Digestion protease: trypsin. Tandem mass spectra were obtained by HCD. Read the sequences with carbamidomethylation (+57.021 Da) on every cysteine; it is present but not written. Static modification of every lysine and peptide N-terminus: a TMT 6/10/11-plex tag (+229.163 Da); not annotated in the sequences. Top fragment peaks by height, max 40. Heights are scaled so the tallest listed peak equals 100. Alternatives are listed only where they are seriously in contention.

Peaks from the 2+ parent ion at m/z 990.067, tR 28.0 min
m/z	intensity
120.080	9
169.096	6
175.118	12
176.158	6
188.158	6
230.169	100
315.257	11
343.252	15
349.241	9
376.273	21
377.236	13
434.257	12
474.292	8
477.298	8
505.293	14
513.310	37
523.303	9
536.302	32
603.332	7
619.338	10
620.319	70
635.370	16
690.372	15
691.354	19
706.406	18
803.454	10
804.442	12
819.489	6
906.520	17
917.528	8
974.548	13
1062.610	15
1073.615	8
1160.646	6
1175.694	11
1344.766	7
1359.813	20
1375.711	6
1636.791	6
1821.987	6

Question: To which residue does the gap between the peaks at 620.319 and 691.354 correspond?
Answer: The peaks are 71.035 apart, matching alanine (A) with residue mass 71.037.

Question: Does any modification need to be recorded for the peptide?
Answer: Yes. Modification(s): deamidation on N4.

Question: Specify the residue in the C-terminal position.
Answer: K, lysine.

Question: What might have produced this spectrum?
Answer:
- FGAN(+0.98)AILGVSLAVCK | firm, 99%

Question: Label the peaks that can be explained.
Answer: y1 at 376.273, y2 at 536.302, y3 at 635.370, y4 at 706.406, y5 at 819.489, y6 at 906.520, y8 at 1062.610, y9 at 1175.694, y11 at 1359.813, b1 at 377.236, b2 at 434.257, b3 at 505.293, b4 at 620.319, b5 at 691.354, b6 at 804.442, b7 at 917.528, b8 at 974.548, b9 at 1073.615, b10 at 1160.646, b12 at 1344.766, a1 at 349.241, a3 at 477.298, imm(F) at 120.080, tag ion at 230.169

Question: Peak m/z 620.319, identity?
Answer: The ion observed at m/z 620.319 is b4. It represents the first 4 residues (FGAN), charge 1+.